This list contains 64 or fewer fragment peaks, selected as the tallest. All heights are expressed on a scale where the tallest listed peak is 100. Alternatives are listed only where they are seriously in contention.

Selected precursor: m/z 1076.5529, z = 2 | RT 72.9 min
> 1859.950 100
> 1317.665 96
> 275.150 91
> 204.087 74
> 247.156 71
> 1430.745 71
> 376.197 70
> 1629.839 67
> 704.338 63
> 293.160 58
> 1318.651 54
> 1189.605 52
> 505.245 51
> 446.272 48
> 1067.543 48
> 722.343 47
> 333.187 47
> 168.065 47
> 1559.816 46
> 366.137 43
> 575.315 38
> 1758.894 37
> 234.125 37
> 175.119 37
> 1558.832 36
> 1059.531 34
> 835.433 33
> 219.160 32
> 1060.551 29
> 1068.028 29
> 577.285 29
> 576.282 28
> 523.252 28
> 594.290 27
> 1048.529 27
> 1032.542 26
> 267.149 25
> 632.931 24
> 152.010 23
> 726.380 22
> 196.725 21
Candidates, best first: {"(ac)-LHTEAQIQEEGTVVELTGR": "90%"}
Matched intensity: 66% | Cleavages seen: 12 of 18 | Species: Homo sapiens | Observed mass: 2151.091 Da | Stretches of unproven order: L1-H2, E10-V14, T17-G18
Peak assignments: {"y1": 175.12, "b2-H2O": 275.15, "b2": 293.16, "y3": 333.19, "b3-H2O": 376.20, "y4": 446.27, "b4-H2O": 505.25, "b4": 523.25, "y5": 575.32, "b5-H2O": 576.28, "b5": 594.29, "b6-H2O": 704.34, "b6": 722.34, "b7": 835.43, "y10": 1060.55, "p-H2O++": 1067.54, "p-NH3++": 1068.03, "y11": 1189.61, "y12": 1317.67, "y13": 1430.75, "y14": 1558.83, "y15": 1629.84, "y16": 1758.89, "y17": 1859.95}

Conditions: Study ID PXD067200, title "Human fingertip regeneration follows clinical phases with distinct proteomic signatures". The sample analysed here came from Homo sapiens. The sample: material: wound fluid; clinical group: fingertip amputation wound; treatment: silicone finger cap. Proteolysis was carried out with trypsin. Instrument | Q Exactive HF.